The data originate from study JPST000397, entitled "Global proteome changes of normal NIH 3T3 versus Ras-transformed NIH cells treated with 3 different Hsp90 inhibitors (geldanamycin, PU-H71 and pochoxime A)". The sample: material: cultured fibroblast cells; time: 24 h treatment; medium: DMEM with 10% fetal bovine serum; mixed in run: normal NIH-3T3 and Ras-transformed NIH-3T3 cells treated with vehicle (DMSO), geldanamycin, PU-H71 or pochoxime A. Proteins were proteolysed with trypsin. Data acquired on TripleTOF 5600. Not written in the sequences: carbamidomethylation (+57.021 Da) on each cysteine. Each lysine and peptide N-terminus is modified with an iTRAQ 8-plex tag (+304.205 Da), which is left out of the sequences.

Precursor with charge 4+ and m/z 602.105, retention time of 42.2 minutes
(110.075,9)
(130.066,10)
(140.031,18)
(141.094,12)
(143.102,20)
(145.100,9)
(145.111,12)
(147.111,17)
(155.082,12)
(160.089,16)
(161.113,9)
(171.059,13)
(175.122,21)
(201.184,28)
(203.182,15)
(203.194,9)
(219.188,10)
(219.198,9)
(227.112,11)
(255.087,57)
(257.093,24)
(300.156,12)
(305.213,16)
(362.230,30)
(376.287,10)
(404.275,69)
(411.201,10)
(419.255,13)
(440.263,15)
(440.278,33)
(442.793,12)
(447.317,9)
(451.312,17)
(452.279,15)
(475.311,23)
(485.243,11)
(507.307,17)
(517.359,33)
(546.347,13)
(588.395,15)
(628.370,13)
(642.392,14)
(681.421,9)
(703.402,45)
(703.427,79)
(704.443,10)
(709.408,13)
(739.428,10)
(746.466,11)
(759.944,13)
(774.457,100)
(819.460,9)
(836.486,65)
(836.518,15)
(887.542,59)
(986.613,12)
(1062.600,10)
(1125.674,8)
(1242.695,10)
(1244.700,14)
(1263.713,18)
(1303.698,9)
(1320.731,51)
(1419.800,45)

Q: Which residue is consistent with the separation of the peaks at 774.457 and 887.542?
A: The separation is 113.085, consistent with leucine or isoleucine (L/I) at residue mass 113.084.

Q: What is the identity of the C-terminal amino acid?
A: Arginine (R).

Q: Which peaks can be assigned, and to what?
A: 774.457 is b5 | 703.427 is b4 | 404.275 is b1 | 836.486 is y8 | 887.542 is b6 | 1320.731 is y13 | 1419.800 is y14 | 517.359 is b2 | 175.122 is y1 | 1263.713 is y12 | 305.213 is whole tag | 588.395 is b3 | 642.392 is y6 | 759.944 is y15(2+) | 300.156 is internal-LAD | 155.082 is internal-GP | 986.613 is b7 | 746.466 is a5 | 739.428 is y7 | 1062.600 is y10-NH3 | 376.287 is a1 | 1303.698 is y13-NH3 | 819.460 is y8-NH3

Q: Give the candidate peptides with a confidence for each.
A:
- VLADALVVGPSSRPPPGLSLR - high

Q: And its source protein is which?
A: Prostaglandin F2 receptor negative regulator (Ptgfrn, Q9WV91), residues 140 to 160.